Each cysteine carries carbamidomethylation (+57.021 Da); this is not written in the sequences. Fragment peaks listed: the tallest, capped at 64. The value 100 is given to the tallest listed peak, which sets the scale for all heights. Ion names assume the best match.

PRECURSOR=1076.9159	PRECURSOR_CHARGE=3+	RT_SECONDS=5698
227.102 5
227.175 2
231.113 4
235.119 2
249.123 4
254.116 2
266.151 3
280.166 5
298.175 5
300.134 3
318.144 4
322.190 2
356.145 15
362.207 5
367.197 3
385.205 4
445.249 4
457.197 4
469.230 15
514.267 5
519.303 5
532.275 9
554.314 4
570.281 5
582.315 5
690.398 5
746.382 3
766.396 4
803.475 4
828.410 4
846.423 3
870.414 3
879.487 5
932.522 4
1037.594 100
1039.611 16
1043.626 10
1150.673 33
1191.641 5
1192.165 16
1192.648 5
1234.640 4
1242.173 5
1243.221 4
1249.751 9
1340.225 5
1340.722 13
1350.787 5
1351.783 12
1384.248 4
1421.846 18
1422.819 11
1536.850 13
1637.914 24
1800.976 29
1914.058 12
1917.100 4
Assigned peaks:
  227.102 int. PE
  227.175 int. LL
  231.113 int. FT-H2O
  235.119 int. PH
  249.123 int. FT
  280.166 int. PVT-H2O
  298.175 int. PVT
  356.145 int. PEE
  362.207 b3
  445.249 b4-H2O
  457.197 int. TPEE
  469.230 int. PEEL
  519.303 y9++
  532.275 b5-H2O
  582.315 int. PEELL
  690.398 y6
  803.475 y7
  1037.594 y9
  1150.673 y10
  1191.641 y21++
  1242.173 y22++
  1249.751 y11
  1340.225 y24++
  1340.722 y24++ isotope
  1350.787 y12
  1421.846 y13
  1536.850 y14
  1637.914 y15
  1800.976 y16
  1914.058 y17
Sequence: TIFTSPVTPEELLYTDATVIPHLMALLSR
P(correct): 98%
Other candidates: -
Mods: none
Chemical formula: C148H238N34O44S
Theoretical neutral mass: 3227.7152 Da
Mass error: +3.3 ppm
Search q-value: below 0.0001
Protein's organism: Homo sapiens
Neutral mass: 3227.726 Da
Order taken from the database: T1-F3, T4-S5, P6-V7, P9-L12, P21-H22, M24-R29

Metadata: Sample source (organism): Homo sapiens. Sample conditions: strain: HEK293T; material: cells; treatment: paclitaxel (mitotic arrest); time: mitosis; medium: DMEM with 10% fetal bovine serum; extract: anti-FLAG immunoprecipitation, in-gel digest. Proteolysis was carried out with trypsin. The instrument in this experiment was Q Exactive HF; ions were fragmented by HCD.